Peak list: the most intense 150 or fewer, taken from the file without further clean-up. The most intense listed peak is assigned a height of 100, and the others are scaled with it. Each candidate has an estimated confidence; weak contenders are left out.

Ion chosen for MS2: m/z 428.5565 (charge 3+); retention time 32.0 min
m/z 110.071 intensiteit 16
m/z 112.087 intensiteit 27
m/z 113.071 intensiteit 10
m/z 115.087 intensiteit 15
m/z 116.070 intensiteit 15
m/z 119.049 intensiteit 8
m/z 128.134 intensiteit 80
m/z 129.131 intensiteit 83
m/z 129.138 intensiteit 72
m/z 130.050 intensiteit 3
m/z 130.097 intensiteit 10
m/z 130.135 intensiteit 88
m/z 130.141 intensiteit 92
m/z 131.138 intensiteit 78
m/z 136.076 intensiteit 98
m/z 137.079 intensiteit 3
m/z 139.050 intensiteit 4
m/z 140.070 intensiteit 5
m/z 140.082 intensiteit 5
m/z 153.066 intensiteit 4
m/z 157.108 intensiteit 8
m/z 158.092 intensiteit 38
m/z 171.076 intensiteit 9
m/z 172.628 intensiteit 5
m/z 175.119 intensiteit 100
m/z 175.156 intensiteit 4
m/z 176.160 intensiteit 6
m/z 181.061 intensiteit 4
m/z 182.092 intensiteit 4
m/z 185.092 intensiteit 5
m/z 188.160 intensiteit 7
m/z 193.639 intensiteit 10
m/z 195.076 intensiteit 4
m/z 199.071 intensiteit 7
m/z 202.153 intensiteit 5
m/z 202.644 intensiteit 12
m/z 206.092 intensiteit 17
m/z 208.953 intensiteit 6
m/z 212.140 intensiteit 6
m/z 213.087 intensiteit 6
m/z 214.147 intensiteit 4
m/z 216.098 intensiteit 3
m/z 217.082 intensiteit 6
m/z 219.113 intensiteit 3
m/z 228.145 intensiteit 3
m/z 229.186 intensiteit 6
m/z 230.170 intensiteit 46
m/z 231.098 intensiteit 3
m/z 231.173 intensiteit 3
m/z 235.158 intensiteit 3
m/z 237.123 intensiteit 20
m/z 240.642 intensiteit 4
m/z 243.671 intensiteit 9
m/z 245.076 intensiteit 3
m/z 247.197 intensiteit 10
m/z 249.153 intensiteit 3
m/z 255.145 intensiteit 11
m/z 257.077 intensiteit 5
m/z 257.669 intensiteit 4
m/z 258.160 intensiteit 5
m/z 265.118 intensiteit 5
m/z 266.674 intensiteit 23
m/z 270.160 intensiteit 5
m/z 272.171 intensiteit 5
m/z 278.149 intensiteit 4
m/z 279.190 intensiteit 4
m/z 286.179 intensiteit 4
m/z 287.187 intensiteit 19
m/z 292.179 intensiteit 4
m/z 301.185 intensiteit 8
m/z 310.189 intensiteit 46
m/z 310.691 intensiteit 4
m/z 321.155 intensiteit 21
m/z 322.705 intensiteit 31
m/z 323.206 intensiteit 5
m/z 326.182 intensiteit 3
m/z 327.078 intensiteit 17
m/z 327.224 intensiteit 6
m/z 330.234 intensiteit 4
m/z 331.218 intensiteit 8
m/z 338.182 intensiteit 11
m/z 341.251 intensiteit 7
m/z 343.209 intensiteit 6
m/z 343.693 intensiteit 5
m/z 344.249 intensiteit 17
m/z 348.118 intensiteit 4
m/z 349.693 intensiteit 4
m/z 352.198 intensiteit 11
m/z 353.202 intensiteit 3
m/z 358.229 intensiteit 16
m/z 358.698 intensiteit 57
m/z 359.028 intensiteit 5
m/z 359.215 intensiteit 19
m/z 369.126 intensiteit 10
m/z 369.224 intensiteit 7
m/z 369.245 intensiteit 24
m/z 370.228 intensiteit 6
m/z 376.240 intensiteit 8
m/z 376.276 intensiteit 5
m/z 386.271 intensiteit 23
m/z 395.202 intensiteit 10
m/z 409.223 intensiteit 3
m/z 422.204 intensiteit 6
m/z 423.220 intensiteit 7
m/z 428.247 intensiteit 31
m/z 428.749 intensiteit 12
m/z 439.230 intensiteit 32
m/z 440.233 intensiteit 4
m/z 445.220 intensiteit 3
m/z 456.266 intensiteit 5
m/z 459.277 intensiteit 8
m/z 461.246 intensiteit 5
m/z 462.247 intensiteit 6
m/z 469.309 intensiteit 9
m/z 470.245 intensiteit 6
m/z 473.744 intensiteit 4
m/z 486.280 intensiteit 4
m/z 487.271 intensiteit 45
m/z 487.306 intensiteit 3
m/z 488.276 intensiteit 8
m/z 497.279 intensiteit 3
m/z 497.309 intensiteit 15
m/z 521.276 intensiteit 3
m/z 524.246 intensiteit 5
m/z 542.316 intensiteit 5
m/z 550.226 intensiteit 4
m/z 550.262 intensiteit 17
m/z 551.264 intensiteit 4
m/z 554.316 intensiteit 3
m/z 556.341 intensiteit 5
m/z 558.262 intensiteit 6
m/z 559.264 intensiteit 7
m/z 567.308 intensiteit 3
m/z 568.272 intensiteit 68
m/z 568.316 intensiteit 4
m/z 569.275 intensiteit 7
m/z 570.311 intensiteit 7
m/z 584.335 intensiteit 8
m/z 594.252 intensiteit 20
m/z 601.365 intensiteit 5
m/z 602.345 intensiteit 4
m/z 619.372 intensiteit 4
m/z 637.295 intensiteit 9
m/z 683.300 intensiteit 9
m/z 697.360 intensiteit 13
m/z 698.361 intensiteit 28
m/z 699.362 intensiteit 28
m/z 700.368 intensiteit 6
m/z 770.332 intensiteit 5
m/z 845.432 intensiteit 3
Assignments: 175.119: y1 +R | 338.182: y2 +Y | 439.230: y3 +T | 568.272: y4 +E | 683.300: y5 +N(+0.98) | 770.332: y6 +S | 386.271: b1 +(+229.16)-R | 193.639: b1 2+ | 257.669: b2 2+ +Q | 601.365: b3 +S | 301.185: b3 2+ | 358.698: b4 2+ +N(+0.98) | 845.432: b5 +E | 423.220: b5 2+ | 473.744: b6 2+ +T | 157.108: y1-H2O | 158.092: y1-NH3 | 321.155: y2-NH3 | 422.204: y3-NH3 | 550.262: y4-H2O | 249.153: b2-NH3 2+ | 584.335: b3-NH3 | 292.179: b3-H2O 2+ | 349.693: b4-H2O 2+ | 112.087: Imm-R-NH3 | 136.076: Imm-Y | 230.170: intact tag | 128.134: tag reporter | 129.131: tag reporter | 129.138: tag reporter | 130.135: tag reporter | 130.141: tag reporter | 131.138: tag reporter | 137.079: Imm-Y iso1 | 231.173: intact tag iso1 | 440.233: y3 iso1 | 551.264: y4-H2O iso1 | 569.275: y4 iso1
Sequence: (+229.16)-RQSN(+0.98)ETYR
Confidence in the match: confident, 99%
Mods: a TMT 6/10/11-plex tag on the N-terminus and deamidation on N4
Monoisotopic mass: 1282.6469 Da
Error: +0.6 ppm
Share of listed intensity explained: 54%
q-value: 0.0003
From protein: RNA-binding protein 6 (RBM6, P78332)
Observed mass: 1282.648 Da
Stretches of unproven order: none

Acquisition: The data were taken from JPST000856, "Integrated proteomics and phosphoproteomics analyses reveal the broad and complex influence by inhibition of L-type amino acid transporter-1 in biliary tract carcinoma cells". The sample was taken from Homo sapiens. Sample details: strain: KKU-213; material: biliary tract cancer cells; extract: whole proteome. Protein cleavage by trypsin. The mass spectrometer used for acquisition was Q Exactive.